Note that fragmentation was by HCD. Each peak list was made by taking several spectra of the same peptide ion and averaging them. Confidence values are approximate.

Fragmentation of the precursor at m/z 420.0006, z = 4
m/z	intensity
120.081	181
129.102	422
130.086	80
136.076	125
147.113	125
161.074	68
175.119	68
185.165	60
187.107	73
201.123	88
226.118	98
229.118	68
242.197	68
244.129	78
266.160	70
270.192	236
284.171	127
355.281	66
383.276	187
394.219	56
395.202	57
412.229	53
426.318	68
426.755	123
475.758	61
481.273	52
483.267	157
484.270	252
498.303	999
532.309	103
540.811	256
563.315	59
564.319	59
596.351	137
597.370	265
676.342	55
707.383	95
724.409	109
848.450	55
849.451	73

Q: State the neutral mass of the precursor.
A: 1675.973 Da = 4 × (m/z − 1.00728).

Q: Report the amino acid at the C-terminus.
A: Residue: lysine (K).

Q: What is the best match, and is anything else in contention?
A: RLLDVLDKQLAQHK
Confidence in the match: 99%
Other contenders: none

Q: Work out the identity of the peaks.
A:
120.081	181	unknown
129.102	422	y1-H2O
130.086	80	y1-NH3
136.076	125	unknown
147.113	125	y1
161.074	68	unknown
175.119	68	unknown
185.165	60	unknown
187.107	73	unknown
201.123	88	int. LD-CO
226.118	98	unknown
229.118	68	int. LD
242.197	68	a2
244.129	78	int. DK
266.160	70	y2-H2O
270.192	236	b2
284.171	127	y2
355.281	66	a3
383.276	187	b3
394.219	56	y3-H2O
395.202	57	y3-NH3
412.229	53	y3
426.318	68	unknown
426.755	123	y7^2+
475.758	61	y8-NH3^2+
481.273	52	b4-NH3
483.267	157	y4
484.270	252	y8^2+
498.303	999	b4
532.309	103	unknown
540.811	256	y9^2+
563.315	59	unknown
564.319	59	unknown
596.351	137	y5
597.370	265	b5
676.342	55	unknown
707.383	95	y6-NH3
724.409	109	y6
848.450	55	unknown
849.451	73	unknown

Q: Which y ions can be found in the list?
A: y1, y2, y3, y4, y5, y6, y7, y8 and y9.